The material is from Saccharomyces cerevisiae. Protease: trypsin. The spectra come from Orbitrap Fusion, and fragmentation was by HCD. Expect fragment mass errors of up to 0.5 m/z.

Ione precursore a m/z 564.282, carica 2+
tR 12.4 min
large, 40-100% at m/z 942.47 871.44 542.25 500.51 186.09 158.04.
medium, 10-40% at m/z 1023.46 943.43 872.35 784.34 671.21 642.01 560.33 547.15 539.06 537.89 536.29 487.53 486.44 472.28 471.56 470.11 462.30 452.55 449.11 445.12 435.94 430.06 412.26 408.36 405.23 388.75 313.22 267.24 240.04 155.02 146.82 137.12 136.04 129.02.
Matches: {"NAASIEHYSK(+8.01)": "almost certain"}
Modifications: a heavy SILAC label on K10
Theoretical neutral mass: 1126.5498 Da
Explained intensity: 46%
Protein match: Suppressor of yeast profilin deletion (SYP1, P25623)
Peaks accounted for: 155.02 (y1), 405.23 (y3), 542.25 (y4), 671.21 (y5), 784.34 (y6), 871.44 (y7), 942.47 (y8), 186.09 (b2), 240.04 (b3-NH3), 158.04 (a2), 136.04 (Y immonium), 872.35 (y7 isotope), 943.43 (y8 isotope)